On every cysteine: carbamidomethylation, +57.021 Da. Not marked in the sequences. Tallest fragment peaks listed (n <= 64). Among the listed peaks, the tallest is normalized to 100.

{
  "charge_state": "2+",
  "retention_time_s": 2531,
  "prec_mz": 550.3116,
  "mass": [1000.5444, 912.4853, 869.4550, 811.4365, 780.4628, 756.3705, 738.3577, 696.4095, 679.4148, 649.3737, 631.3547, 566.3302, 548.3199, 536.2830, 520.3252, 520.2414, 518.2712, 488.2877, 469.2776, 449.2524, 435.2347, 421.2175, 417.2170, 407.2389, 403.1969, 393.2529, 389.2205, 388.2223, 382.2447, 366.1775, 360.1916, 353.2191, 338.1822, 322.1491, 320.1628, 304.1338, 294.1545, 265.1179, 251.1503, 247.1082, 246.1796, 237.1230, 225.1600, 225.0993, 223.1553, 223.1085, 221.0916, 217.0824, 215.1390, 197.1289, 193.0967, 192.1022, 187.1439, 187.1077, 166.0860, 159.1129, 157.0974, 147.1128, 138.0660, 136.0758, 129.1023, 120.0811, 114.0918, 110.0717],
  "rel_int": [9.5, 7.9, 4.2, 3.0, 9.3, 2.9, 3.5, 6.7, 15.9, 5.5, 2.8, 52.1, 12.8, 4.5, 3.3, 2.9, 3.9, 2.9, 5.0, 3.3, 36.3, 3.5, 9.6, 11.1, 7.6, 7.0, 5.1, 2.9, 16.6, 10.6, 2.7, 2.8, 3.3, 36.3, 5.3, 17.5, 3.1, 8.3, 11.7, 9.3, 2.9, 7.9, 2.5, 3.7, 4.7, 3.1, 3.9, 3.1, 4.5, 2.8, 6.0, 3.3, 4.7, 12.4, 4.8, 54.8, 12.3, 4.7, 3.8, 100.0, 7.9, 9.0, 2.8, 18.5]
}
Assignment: VGYTLPSHII - 99%
Modified residues: none; Precursor mass error: +1.2 ppm; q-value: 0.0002; Neutral mass: 1098.609 Da
Explained peaks: 110.0717 [Imm-H], 114.0918 [y1-H2O], 129.1023 [a2], 136.0758 [Imm-Y], 157.0974 [b2], 187.1439 [TL-CO internal], 193.0967 [GY-CO internal], 197.1289 [TL-H2O internal], 215.1390 [TL internal], 221.0916 [GY internal], 223.1553 [HI-CO internal], 225.0993 [SH internal], 237.1230 [YT-CO internal], 247.1082 [YT-H2O internal], 251.1503 [HI internal], 265.1179 [YT internal], 320.1628 [b3], 322.1491 [PSH internal], 338.1822 [SHI internal], 382.2447 [y3], 403.1969 [b4-H2O], 435.2347 [LPSH internal], 469.2776 [y4], 548.3199 [y5-H2O], 566.3302 [y5], 679.4148 [y6], 780.4628 [y7], 1000.5444 [y9]

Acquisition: The biological source of the sample is Saccharomyces cerevisiae. Conditions of this sample: material: affinity-purified protein complexes from cell lysate; medium: YPD rich medium; time: grown to OD600 1.0; extract: anti-FLAG or IgG bead affinity purification, on-bead trypsin digest. The protein sample was treated with trypsin for digestion. Peptides were fragmented with HCD and the spectra were recorded on Q Exactive HF.